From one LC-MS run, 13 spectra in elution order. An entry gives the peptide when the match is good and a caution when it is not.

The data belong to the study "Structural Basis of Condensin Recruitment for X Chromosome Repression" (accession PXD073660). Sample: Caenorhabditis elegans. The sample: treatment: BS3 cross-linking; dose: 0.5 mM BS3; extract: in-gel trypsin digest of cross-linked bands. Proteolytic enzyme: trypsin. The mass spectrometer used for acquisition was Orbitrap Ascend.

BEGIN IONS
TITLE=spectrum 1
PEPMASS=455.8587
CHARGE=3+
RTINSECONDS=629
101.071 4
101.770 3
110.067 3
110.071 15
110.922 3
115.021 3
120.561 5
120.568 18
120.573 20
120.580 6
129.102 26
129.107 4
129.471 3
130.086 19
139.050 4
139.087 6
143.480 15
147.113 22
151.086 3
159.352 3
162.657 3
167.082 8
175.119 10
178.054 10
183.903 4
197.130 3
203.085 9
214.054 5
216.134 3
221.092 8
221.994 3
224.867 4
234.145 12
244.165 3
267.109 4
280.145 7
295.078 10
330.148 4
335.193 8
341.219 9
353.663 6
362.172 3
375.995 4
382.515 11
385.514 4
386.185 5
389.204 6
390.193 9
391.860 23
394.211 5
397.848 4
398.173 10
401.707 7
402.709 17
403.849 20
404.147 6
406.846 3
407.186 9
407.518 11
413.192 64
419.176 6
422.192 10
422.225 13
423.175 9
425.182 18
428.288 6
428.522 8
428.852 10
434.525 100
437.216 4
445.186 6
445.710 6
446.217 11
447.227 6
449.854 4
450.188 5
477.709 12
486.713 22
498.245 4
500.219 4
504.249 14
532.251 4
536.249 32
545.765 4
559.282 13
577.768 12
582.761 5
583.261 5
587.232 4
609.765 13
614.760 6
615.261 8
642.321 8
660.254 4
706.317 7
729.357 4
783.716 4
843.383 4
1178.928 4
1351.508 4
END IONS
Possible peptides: {"M[Dioxidation]MVEHM[Oxidation]HSTSK": "55%", "MM[Dioxidation]VEHM[Oxidation]HSTSK": "35%"}
Observed mass: 1364.554 Da
Assignments, taking the likeliest candidate: 147.113 is y1, 234.145 is y2, 335.193 is y3, 422.225 is y4, 559.282 is y5, 280.145 is y5 2+, 706.317 is y6, 353.663 is y6 2+, 843.383 is y7, 422.192 is y7 2+, 486.713 is y8 2+, 536.249 is y9 2+, 295.078 is b2, 660.254 is b5, 404.147 is b6 2+, 129.102 is y1-H2O, 130.086 is y1-NH3, 216.134 is y2-H2O, 642.321 is y6-CH4SO, 390.193 is y7-CH4SO 2+, 413.192 is y7-H2O 2+, 477.709 is y8-H2O 2+, 504.249 is y9-CH4SO 2+, 434.525 is precursor-CH4SO 3+, 449.854 is precursor-H2O 3+, 450.188 is precursor-NH3 3+, 110.071 is immonium H

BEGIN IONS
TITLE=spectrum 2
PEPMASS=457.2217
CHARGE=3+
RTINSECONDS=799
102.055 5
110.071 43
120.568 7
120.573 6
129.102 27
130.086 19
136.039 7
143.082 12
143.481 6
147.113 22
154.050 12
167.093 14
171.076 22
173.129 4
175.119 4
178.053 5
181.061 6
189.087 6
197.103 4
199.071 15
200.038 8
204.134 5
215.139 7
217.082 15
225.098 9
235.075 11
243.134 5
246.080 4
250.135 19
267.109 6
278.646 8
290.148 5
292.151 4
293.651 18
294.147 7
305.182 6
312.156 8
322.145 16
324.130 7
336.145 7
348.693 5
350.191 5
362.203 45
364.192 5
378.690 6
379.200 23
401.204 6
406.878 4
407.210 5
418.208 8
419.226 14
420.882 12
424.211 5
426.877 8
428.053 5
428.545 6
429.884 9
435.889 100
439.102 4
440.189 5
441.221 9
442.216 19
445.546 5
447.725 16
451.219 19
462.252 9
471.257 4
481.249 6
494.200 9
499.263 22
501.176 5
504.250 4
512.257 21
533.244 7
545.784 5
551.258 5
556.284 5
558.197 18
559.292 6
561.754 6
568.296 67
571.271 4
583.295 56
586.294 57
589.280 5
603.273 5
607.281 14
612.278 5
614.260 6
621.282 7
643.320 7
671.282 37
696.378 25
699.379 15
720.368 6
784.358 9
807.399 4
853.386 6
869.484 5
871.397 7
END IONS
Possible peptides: {"SM[Oxidation]H[Carbamidomethyl]ELISHGGTK": "65%", "SM[Oxidation]HE[Carbamidomethyl]LISHGGTK": "5%", "something else": "30%"}
Observed mass: 1368.643 Da
Assignments, taking the likeliest candidate: 147.113 is y1, 305.182 is y3, 362.203 is y4, 499.263 is y5, 250.135 is y5 2+, 586.294 is y6, 293.651 is y6 2+, 699.379 is y7, 350.191 is y7 2+, 471.257 is y9 2+, 568.296 is y10 2+, 379.200 is y10 3+, 235.075 is b2, 558.197 is b4, 671.282 is b5, 336.145 is b5 2+, 871.397 is b7, 533.244 is b9 2+, 561.754 is b10 2+, 612.278 is b11 2+, 129.102 is y1-H2O, 130.086 is y1-NH3, 481.249 is y5-H2O, 462.252 is y9-H2O 2+, 559.292 is y10-H2O 2+, 171.076 is b2-CH4SO, 494.200 is b4-CH4SO, 607.281 is b5-CH4SO, 720.368 is b6-CH4SO, 807.399 is b7-CH4SO, 853.386 is b7-H2O, 603.273 is b11-H2O 2+, 435.889 is precursor-CH4SO 3+, 451.219 is precursor-H2O 3+, 197.103 is int. SH-CO, 215.139 is int. EL-CO, 225.098 is int. SH, 243.134 is int. EL, 324.130 is int. H[Carbamidomethyl]E, 102.055 is immonium E, 110.071 is immonium H

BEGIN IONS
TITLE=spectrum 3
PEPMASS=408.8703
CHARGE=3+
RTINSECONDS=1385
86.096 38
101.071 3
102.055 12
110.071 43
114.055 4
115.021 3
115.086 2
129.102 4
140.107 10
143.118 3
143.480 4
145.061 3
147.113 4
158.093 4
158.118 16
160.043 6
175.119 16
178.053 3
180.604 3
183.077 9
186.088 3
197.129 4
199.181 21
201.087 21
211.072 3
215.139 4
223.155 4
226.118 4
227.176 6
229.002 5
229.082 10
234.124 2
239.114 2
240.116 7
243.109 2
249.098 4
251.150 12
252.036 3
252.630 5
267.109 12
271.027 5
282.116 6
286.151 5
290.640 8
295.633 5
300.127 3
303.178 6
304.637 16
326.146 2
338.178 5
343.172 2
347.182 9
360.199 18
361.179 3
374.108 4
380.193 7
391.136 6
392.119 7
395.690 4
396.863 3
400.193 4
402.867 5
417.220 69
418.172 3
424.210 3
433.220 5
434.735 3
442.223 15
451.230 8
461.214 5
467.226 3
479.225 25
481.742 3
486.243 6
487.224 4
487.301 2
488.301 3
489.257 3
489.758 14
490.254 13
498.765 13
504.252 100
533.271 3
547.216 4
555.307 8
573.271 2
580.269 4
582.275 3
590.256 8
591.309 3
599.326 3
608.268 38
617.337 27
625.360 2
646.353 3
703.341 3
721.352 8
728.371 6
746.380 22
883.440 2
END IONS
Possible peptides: {"[Delta:H(2)C(2)]-DSLHELSGGQR": "90%"}
Observed mass: 1223.589 Da
Assignments: 175.119 is y1, 303.178 is y2, 360.199 is y3, 180.604 is y3 2+, 417.220 is y4, 504.252 is y5, 252.630 is y5 2+, 617.337 is y6, 746.380 is y7, 883.440 is y8, 442.223 is y8 2+, 498.765 is y9 2+, 229.082 is b2, 479.225 is b4, 240.116 is b4 2+, 608.268 is b5, 304.637 is b5 2+, 721.352 is b6, 361.179 is b6 2+, 158.093 is y1-NH3, 286.151 is y2-NH3, 343.172 is y3-NH3, 400.193 is y4-NH3, 486.243 is y5-H2O, 487.224 is y5-NH3, 599.326 is y6-H2O, 728.371 is y7-H2O, 433.220 is y8-H2O 2+, 489.758 is y9-H2O 2+, 490.254 is y9-NH3 2+, 533.271 is y10-H2O 2+, 211.072 is b2-H2O, 461.214 is b4-H2O, 590.256 is b5-H2O, 295.633 is b5-H2O 2+, 703.341 is b6-H2O, 395.690 is b7-H2O 2+, 114.055 is a1, 201.087 is a2, 451.230 is a4, 580.269 is a5, 402.867 is precursor-H2O 3+, 145.061 is int. SG, 186.088 is int. GQ, 223.155 is int. LH-CO, 239.114 is int. HE-CO, 243.109 is int. GGQ, 249.098 is int. HE-H2O, 251.150 is int. LH, 267.109 is int. HE, 380.193 is int. LHE, 467.226 is int. SLHE, 86.096 is immonium L/I, 101.071 is immonium Q, 102.055 is immonium E, 110.071 is immonium H

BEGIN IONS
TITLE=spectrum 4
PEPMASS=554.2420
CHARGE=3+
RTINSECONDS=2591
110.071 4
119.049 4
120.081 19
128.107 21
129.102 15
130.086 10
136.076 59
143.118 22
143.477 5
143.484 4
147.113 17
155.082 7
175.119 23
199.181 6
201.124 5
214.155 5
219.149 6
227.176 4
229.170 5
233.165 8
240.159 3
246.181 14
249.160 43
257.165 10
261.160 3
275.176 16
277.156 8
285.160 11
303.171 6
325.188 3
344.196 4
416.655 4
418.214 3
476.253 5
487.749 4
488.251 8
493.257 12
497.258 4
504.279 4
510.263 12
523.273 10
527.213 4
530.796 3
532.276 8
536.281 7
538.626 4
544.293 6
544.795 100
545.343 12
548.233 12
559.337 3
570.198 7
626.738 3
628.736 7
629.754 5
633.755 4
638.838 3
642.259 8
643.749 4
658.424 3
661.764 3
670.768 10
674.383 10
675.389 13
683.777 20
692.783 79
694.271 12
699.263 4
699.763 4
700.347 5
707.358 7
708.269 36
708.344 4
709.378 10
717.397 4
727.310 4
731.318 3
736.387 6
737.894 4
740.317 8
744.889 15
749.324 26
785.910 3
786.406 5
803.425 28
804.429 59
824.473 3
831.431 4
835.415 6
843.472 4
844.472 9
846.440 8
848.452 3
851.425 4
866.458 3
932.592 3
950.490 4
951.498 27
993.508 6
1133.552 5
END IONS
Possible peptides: {"YLTTEGEYSGFEVK, carrying a potassium ion in place of a proton (+37.956 Da) at an undetermined site": "35%", "something else": "65%"}
Observed mass: 1659.704 Da
Assignments: 147.113 is y1, 246.181 is y2, 527.213 is y9 2+, 642.259 is y11 2+, 692.783 is y12 2+, 749.324 is y13 2+, 277.156 is b2, 129.102 is y1-H2O, 130.086 is y1-NH3, 504.279 is y4-H2O, 633.755 is y11-NH3 2+, 683.777 is y12-H2O 2+, 740.317 is y13-H2O 2+, 249.160 is a2, 548.233 is precursor-H2O 3+, 120.081 is immonium F, 136.076 is immonium Y

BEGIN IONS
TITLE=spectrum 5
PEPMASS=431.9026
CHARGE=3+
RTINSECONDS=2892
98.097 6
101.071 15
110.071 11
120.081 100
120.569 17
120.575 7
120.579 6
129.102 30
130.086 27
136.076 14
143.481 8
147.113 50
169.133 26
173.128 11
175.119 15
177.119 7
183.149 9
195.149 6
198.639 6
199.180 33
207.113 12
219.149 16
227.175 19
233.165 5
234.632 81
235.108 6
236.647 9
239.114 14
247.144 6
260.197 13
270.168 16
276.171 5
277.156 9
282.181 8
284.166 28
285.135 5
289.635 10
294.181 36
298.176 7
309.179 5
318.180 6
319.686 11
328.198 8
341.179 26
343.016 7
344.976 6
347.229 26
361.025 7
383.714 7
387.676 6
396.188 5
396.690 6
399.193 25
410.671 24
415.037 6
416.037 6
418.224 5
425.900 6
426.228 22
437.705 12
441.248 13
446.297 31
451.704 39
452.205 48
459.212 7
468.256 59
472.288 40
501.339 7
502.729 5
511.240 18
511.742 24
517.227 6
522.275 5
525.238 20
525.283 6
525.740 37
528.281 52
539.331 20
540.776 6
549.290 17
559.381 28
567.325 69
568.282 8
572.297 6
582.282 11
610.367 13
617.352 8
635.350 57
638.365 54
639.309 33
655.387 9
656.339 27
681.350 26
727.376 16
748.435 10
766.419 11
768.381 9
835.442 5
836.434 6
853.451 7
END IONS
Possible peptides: {"[Delta:H(2)C(2)]-AVRDVAQSFFK": "85%", "something else": "15%"}
Observed mass: 1292.686 Da
Assignments: 147.113 is y1, 294.181 is y2, 441.248 is y3, 528.281 is y4, 656.339 is y5, 727.376 is y6, 549.290 is y9 2+, 177.119 is b3 2+, 468.256 is b4, 234.632 is b4 2+, 567.325 is b5, 284.166 is b5 2+, 638.365 is b6, 319.686 is b6 2+, 766.419 is b7, 383.714 is b7 2+, 853.451 is b8, 129.102 is y1-H2O, 130.086 is y1-NH3, 276.171 is y2-H2O, 277.156 is y2-NH3, 639.309 is y5-NH3, 540.776 is y9-NH3 2+, 835.442 is b8-H2O, 418.224 is b8-H2O 2+, 169.133 is a2, 539.331 is a5, 610.367 is a6, 425.900 is precursor-H2O 3+, 426.228 is precursor-NH3 3+, 207.113 is int. SF-CO, 235.108 is int. SF, 101.071 is immonium Q, 120.081 is immonium F

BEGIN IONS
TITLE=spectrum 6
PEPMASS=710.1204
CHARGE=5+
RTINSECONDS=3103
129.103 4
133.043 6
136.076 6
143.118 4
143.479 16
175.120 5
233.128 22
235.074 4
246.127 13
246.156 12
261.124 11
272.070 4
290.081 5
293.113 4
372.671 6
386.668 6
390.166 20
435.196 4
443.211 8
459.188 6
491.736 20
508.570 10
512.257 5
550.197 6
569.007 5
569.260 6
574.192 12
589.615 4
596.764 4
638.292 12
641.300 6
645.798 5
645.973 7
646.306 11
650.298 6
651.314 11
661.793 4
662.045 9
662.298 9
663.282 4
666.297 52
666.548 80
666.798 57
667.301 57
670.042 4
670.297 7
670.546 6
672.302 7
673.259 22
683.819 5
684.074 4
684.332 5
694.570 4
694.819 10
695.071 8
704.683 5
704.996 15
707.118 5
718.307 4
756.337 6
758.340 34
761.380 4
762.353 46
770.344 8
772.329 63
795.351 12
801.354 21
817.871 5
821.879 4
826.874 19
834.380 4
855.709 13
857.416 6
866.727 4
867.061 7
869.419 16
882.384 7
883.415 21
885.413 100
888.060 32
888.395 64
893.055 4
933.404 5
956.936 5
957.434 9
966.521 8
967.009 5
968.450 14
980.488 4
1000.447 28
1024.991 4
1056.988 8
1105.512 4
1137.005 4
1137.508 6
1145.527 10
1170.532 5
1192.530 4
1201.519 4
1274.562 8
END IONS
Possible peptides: {"M[Dioxidation]TDGHVVLPYEC[Carbamidomethyl]ISM[Oxidation]IEPHREAYEEHEAR": "85%", "something else": "15%"}
Formula: C150H228N42O52S3 | Observed mass: 3545.566 Da
Assignments: 175.120 is y1, 246.156 is y2, 512.257 is y4, 641.300 is y5, 770.344 is y6, 933.404 is y7, 762.353 is y12 2+, 508.570 is y12 3+, 826.874 is y13 2+, 883.415 is y14 2+, 956.936 is y15 2+, 638.292 is y15 3+, 1000.447 is y16 2+, 667.301 is y16 3+, 1056.988 is y17 2+, 704.996 is y17 3+, 1137.005 is y18 2+, 758.340 is y18 3+, 1201.519 is y19 2+, 801.354 is y19 3+, 855.709 is y20 3+, 888.060 is y21 3+, 574.192 is b5, 673.259 is b6, 772.329 is b7, 386.668 is b7 2+, 885.413 is b8, 443.211 is b8 2+, 491.736 is b9 2+, 1145.527 is b10, 1274.562 is b11, 968.450 is y16-CH4SO 2+, 1024.991 is y17-CH4SO 2+, 1192.530 is y19-H2O 2+, 857.416 is a8, 233.128 is int. PY-CO, 235.074 is int. SM[Oxidation], 261.124 is int. PY, 272.070 is int. EC[Carbamidomethyl]-H2O, 290.081 is int. EC[Carbamidomethyl], 293.113 is int. YE, 390.166 is int. PYE, 550.197 is int. PYEC[Carbamidomethyl], 663.282 is int. PYEC[Carbamidomethyl]I, 133.043 is immonium C(cam), 136.076 is immonium Y, 888.395 is y21 3+ isotope, 957.434 is y15 2+ isotope, 1137.508 is y18 2+ isotope

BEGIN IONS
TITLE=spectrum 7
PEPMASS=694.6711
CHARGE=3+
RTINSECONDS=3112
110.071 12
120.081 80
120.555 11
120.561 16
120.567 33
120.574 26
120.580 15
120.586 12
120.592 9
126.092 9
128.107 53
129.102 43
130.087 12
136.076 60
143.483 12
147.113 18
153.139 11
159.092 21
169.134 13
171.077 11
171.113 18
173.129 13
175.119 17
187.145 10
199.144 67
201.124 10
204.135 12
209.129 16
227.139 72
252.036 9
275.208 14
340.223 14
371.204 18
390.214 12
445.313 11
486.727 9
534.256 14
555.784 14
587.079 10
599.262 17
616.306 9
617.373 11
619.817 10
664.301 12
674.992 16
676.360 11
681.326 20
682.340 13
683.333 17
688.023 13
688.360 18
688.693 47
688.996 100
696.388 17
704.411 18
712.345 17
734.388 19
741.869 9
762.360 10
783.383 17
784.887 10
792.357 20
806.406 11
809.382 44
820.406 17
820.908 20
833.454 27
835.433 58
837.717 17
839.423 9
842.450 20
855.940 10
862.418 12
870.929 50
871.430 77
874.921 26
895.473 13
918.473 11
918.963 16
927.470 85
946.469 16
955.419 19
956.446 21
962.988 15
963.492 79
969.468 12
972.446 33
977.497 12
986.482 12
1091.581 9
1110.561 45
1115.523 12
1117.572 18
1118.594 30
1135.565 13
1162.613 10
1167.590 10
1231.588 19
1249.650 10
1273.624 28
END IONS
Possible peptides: {"[Acetyl]-KYEAFQYFQTC[Carbamidomethyl]EAVKK": "90%"}
Formula: C96H140N22O28S | Observed mass: 2080.991 Da
Assignments: 147.113 is y1, 275.208 is y2, 445.313 is y4, 734.388 is y6, 835.433 is y7, 963.492 is y8, 1110.561 is y9, 555.784 is y9 2+, 1273.624 is y10, 874.921 is y14 2+, 956.446 is y15 2+, 171.113 is b1, 534.256 is b4, 681.326 is b5, 809.382 is b6, 972.446 is b7, 486.727 is b7 2+, 129.102 is y1-H2O, 130.087 is y1-NH3, 946.469 is y8-NH3, 664.301 is b5-NH3, 792.357 is b6-NH3, 955.419 is b7-NH3, 688.996 is precursor-NH3 3+, 120.081 is immonium F, 136.076 is immonium Y

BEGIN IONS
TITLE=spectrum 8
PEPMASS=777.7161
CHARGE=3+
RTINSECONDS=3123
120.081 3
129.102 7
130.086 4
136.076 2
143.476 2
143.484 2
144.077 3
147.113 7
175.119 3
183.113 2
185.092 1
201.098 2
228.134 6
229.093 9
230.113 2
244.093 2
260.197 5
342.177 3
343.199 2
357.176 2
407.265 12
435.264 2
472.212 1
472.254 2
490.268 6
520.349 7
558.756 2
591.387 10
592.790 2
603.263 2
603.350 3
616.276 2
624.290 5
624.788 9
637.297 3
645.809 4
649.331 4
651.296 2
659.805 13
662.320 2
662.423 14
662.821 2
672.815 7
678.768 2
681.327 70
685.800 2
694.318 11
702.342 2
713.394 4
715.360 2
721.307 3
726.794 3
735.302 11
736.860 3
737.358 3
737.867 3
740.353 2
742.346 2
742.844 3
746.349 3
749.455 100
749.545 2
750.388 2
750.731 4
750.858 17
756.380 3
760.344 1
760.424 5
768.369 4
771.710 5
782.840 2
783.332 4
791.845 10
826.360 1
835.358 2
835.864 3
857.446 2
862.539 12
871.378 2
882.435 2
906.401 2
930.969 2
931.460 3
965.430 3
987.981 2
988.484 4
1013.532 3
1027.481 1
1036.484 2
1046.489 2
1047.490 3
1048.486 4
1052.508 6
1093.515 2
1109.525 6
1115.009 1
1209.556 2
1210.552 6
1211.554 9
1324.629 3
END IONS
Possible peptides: {"INENM[Oxidation]TKEDRAC[Trioxidation]ISAALFIK": "90%"}
Formula: C97H163N27O35S2 | Observed mass: 2330.126 Da
Assignments: 147.113 is y1, 260.197 is y2, 407.265 is y3, 520.349 is y4, 591.387 is y5, 662.423 is y6, 749.455 is y7, 862.539 is y8, 1013.532 is y9, 857.446 is y15 2+, 930.969 is y16 2+, 987.981 is y17 2+, 1052.508 is y18 2+, 1109.525 is y19 2+, 228.134 is b2, 357.176 is b3, 624.290 is b10 2+, 659.805 is b11 2+, 735.302 is b12 2+, 791.845 is b13 2+, 835.358 is b14 2+, 906.401 is b16 2+, 129.102 is y1-H2O, 130.086 is y1-NH3, 651.296 is b11-NH3 2+, 726.794 is b12-NH3 2+, 782.840 is b13-H2O 2+, 783.332 is b13-NH3 2+, 826.360 is b14-H2O 2+, 756.380 is precursor-CH4SO 3+, 771.710 is precursor-H2O 3+, 230.113 is int. SAA, 244.093 is int. NE, 343.199 is int. ISAA, 472.212 is int. EDRA, 120.081 is immonium F, 835.864 is b14 2+ isotope, 988.484 is y17 2+ isotope

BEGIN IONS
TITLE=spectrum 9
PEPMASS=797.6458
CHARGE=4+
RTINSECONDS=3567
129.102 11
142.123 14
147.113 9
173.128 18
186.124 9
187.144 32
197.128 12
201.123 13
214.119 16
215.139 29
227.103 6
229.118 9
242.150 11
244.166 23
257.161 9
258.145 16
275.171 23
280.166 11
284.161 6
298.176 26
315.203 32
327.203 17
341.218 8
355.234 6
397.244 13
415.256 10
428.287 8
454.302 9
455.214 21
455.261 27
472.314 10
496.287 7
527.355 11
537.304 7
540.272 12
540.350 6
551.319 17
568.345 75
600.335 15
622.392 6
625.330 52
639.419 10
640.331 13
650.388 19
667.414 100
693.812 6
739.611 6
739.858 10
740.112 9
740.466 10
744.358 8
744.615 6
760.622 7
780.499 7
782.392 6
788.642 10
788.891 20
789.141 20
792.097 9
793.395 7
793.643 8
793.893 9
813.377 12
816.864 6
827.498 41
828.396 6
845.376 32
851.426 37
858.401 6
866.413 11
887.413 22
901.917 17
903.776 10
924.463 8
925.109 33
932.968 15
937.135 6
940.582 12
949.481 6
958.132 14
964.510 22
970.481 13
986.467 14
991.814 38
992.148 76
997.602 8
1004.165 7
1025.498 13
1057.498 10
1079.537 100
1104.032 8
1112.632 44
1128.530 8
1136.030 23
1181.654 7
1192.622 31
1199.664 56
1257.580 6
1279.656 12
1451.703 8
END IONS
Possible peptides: {"ITTVLNMKPEEILGM[Dioxidation]VEEAAGTKM[Oxidation]YDQK": "25%", "ITTVLNM[Dioxidation]KPEEILGMVEEAAGTKM[Oxidation]YDQK": "15%", "something else": "60%"}
Observed mass: 3186.554 Da
Assignments, taking the likeliest candidate: 147.113 is y1, 275.171 is y2, 828.396 is y6, 986.467 is y8, 1057.498 is y9, 1128.530 is y10, 1257.580 is y11, 693.812 is y12 2+, 887.413 is y23 3+, 925.109 is y24 3+, 958.132 is y25 3+, 991.814 is y26 3+, 1025.498 is y27 3+, 215.139 is b2, 415.256 is b4, 129.102 is y1-H2O, 257.161 is y2-H2O, 258.145 is y2-NH3, 197.128 is b2-H2O, 298.176 is b3-H2O, 397.244 is b4-H2O, 187.144 is a2, 793.395 is precursor-NH3 4+, 793.643 is precursor-NH3 4+ isotope, 793.893 is precursor-NH3 4+ 2nd isotope, 992.148 is y26 3+ isotope

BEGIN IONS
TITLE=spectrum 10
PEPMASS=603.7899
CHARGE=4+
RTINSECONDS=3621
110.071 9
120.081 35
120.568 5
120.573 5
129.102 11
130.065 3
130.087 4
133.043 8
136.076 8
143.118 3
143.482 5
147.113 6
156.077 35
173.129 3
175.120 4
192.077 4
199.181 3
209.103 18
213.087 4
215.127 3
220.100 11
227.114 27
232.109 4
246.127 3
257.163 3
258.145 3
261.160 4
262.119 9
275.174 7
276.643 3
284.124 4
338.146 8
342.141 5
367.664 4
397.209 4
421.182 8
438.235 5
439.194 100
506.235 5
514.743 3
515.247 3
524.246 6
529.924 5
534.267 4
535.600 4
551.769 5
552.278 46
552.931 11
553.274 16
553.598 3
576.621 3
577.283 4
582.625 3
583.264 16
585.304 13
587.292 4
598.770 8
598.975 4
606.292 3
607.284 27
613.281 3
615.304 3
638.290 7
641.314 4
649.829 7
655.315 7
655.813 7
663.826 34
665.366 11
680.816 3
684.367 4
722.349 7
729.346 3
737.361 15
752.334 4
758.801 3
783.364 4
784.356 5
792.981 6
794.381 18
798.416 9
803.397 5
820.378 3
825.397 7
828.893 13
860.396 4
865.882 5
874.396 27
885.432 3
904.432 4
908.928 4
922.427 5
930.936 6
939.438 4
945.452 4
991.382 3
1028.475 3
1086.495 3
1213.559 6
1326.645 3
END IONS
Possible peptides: {"AHESVNKDFGQIFNC[Carbamidomethyl]LLPDAH": "99%"}
Formula: C106H158N30O33S | Observed mass: 2411.130 Da
Assignments: 156.077 is y1, 227.114 is y2, 342.141 is y3, 439.194 is y4, 220.100 is y4 2+, 552.278 is y5, 276.643 is y5 2+, 665.366 is y6, 825.397 is y7, 939.438 is y8, 1086.495 is y9, 551.769 is y19 4+, 209.103 is b2, 338.146 is b3, 524.246 is b5, 638.290 is b6, 1028.475 is b9, 514.743 is b9 2+, 1213.559 is b11, 607.284 is b11 2+, 1326.645 is b12, 663.826 is b12 2+, 737.361 is b13 2+, 794.381 is b14 2+, 529.924 is b14 3+, 874.396 is b15 2+, 583.264 is b15 3+, 930.936 is b16 2+, 729.346 is b19 3+, 421.182 is y4-H2O, 534.267 is y5-H2O, 655.813 is y11-NH3 2+, 506.235 is b5-H2O, 598.770 is b11-NH3 2+, 655.315 is b12-NH3 2+, 865.882 is b15-NH3 2+, 922.427 is b16-NH3 2+, 213.087 is int. PD, 261.160 is int. IF, 262.119 is int. FN, 284.124 is int. PDA, 397.209 is int. LPDA, 110.071 is immonium H, 120.081 is immonium F, 133.043 is immonium C(cam), 515.247 is b9 2+ isotope

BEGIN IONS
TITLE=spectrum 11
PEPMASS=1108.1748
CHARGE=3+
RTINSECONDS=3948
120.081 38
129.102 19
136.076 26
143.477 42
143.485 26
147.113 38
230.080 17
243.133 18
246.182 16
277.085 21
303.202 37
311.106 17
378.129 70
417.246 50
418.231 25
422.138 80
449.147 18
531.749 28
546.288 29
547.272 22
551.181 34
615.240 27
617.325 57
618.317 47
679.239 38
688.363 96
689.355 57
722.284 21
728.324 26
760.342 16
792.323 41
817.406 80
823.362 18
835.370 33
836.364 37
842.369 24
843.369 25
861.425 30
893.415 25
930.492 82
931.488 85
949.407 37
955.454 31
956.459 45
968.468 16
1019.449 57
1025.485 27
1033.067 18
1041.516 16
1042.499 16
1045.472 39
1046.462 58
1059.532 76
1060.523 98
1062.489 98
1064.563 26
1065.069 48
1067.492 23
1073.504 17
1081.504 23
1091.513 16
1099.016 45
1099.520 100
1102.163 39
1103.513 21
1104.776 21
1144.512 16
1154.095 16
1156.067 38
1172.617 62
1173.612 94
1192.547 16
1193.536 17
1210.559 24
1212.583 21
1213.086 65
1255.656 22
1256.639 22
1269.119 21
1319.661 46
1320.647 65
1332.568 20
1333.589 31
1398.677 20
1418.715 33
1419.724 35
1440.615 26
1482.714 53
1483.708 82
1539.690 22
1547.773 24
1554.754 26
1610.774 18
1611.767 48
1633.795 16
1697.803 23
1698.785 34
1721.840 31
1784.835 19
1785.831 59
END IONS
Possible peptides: unidentified
Observed mass: 3321.503 Da

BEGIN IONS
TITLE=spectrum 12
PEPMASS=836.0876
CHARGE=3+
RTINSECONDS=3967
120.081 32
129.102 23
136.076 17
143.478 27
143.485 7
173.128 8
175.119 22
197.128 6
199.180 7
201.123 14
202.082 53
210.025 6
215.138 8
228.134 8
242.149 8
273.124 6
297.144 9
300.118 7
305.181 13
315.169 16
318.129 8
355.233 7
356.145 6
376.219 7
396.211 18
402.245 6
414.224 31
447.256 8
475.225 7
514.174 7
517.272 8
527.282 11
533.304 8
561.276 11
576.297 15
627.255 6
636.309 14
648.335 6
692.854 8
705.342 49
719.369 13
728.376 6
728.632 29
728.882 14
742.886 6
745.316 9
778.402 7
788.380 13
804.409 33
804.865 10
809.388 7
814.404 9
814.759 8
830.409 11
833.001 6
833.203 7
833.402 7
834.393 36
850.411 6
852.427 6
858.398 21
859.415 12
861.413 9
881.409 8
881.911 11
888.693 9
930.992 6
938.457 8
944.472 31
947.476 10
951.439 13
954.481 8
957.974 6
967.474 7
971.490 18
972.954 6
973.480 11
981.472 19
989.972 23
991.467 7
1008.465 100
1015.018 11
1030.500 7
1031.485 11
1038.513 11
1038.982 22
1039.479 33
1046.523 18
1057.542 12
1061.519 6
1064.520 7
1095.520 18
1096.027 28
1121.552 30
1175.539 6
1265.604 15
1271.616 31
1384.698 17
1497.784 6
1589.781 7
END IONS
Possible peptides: {"ITTDLNMKPEEILGM[Oxidation]VEEAAGTK": "75%", "something else": "25%"}
Observed mass: 2505.241 Da
Assignments: 305.181 is y3, 376.219 is y4, 447.256 is y5, 576.297 is y6, 705.342 is y7, 804.409 is y8, 951.439 is y9, 1008.465 is y10, 1121.552 is y11, 561.276 is y11 2+, 1589.781 is y15, 1038.513 is y19 2+, 1096.027 is y20 2+, 215.138 is b2, 778.402 is b14 2+, 1030.500 is b18 2+, 129.102 is y1-H2O, 944.472 is y10-CH4SO, 197.128 is b2-H2O, 830.409 is precursor-NH3 3+, 300.118 is int. TTD-H2O, 318.129 is int. TTD, 356.145 is int. PEE

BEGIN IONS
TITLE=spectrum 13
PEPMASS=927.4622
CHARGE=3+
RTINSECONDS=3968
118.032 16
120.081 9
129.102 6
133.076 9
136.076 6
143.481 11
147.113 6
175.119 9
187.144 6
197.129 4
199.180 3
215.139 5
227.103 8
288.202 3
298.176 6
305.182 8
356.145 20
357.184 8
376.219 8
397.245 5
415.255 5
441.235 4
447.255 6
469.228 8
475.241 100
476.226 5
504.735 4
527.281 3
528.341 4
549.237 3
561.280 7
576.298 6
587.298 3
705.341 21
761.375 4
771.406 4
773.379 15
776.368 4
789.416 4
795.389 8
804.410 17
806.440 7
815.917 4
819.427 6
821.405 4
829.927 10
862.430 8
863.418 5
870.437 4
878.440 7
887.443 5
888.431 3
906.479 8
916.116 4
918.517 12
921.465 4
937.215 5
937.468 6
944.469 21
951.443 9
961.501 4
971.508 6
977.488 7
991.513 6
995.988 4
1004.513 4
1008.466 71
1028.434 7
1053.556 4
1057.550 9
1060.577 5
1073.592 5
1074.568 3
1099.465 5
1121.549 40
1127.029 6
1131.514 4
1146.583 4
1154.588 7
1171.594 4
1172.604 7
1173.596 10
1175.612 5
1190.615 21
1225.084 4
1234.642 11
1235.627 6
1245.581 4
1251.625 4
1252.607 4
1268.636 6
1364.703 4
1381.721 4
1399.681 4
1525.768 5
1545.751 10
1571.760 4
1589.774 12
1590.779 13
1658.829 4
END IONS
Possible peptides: no reliable match
Observed mass: 2779.365 Da